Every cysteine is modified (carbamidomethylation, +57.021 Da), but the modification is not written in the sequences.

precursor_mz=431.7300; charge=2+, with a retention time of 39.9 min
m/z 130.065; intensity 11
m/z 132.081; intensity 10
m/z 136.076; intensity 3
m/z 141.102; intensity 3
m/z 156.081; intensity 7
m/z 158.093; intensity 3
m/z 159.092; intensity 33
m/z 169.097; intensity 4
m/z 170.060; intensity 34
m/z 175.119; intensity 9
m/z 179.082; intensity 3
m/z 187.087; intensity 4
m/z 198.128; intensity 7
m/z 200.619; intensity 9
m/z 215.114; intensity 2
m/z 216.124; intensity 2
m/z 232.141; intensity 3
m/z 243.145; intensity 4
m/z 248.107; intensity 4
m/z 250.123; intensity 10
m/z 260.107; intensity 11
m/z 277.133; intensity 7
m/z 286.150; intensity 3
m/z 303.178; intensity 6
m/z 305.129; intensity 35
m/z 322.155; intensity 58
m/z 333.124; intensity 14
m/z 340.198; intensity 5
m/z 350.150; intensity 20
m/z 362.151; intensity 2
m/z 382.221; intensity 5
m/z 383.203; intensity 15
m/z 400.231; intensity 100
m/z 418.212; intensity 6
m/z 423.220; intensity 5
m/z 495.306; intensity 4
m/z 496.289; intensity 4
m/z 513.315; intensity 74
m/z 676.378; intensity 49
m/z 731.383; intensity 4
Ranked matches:
1) WYLPAGR [0.90]
Monoisotopic mass: 861.4497 Da
Precursor mass error: -5.0 ppm
Explained intensity: 69%
Cleavages seen: 6 of 6
Source protein: 8-oxo-dGDP phosphatase NUDT18 (NUDT18, Q6ZVK8)
Location: 71-77
Matched peaks: 400.23 is y4, 513.32 is y5, 322.16 is a2, 676.38 is y6, 159.09 is imm. W, 350.15 is b2, 383.20 is y4-NH3, 175.12 is y1, 200.62 is y4++, 303.18 is y3, 423.22 is precursor-NH3++, 382.22 is y4-H2O, 169.10 is int PA, 496.29 is y5-NH3, 136.08 is imm. Y, 158.09 is y1-NH3, 232.14 is y2, 286.15 is y3-NH3, 141.10 is int PA-CO, 215.11 is y2-NH3

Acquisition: Source species: Homo sapiens. The fragments were produced by HCD.